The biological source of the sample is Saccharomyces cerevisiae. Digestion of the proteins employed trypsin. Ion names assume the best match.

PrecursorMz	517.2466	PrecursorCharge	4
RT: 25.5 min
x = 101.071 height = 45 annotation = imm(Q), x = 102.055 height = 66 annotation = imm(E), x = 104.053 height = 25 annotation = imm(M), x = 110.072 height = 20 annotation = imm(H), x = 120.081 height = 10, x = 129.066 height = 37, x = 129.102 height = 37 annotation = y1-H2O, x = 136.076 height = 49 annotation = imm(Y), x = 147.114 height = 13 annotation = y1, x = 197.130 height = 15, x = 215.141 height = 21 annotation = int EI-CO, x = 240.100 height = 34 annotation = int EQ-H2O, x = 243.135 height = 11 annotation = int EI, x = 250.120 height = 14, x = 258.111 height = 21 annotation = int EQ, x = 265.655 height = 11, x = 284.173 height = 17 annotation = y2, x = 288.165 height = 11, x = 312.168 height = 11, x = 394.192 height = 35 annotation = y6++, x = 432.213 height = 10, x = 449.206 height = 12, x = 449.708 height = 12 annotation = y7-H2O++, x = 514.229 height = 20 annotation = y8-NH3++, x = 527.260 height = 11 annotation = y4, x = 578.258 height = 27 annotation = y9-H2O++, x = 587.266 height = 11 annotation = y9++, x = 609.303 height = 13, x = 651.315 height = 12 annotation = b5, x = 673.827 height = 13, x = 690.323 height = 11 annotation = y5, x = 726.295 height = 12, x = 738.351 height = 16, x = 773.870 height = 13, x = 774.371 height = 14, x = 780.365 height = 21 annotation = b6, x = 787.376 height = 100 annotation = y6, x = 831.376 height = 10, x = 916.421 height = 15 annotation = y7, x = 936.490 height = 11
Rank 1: VKEYMEIEQEPYNEHK (confidence 90%)
PTMs: none | Monoisotopic mass: 2064.9463 Da | Cleavages seen: 9 of 15 | Organism: Saccharomyces cerevisiae | Measured neutral mass: 2064.957 Da | Stretches of unproven order: V1-M5, E8-Q9, N13-E14